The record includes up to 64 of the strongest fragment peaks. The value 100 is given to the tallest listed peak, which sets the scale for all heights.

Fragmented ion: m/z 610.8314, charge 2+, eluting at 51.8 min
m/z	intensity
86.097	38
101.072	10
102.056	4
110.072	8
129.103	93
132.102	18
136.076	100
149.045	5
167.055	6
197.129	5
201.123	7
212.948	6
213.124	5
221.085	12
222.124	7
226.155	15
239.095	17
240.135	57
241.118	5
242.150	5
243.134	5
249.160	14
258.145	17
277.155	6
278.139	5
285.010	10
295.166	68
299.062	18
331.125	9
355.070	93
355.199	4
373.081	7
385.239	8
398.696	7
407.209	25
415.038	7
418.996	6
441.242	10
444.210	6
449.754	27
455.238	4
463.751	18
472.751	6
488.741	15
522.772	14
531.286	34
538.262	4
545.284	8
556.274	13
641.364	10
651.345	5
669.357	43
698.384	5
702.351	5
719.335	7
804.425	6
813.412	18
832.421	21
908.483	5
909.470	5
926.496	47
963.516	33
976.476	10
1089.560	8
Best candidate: KEPKSQDIYL - near certain
Formula: C55H89N13O18; Error: +2.8 ppm; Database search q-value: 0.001; Protein: Large ribosomal subunit protein eL18 (RPL18, Q07020); Location: 16-25; Protein's organism: Homo sapiens; Measured neutral mass: 1219.648 Da; Order not shown by the fragments: K1-E2, K4-Q6
Identified fragments:
imm. L/I	86.097
imm. Q	101.072
imm. E	102.056
y1	132.102
imm. Y	136.076
int. PK	226.155
b2-H2O	240.135
b2-NH3	241.118
b2	258.145
b5-NH3++	277.155
y2	295.166
int. SQD	331.125
b3	355.199
b7-NH3++	398.696
b7++	407.209
int. SQDI	444.210
b8-NH3++	455.238
b8++	463.751
b9++	545.284
int. PKSQD	556.274
int. PKSQDI	669.357
b6	698.384
b7	813.412
b8-H2O	908.483
b8-NH3	909.470
b8	926.496
y8	963.516
b9	1089.560

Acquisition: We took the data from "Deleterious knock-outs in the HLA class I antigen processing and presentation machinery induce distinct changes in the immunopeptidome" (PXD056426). Sampled organism(s): Homo sapiens. Conditions of this sample: strain: HAP1; material: cultured cells; extract: HLA class I immunopeptides (W6/32 immunoprecipitation). Take into account that no protease digestion was applied to these peptides. Spectra were acquired by HCD fragmentation; the instrument was Q Exactive HF.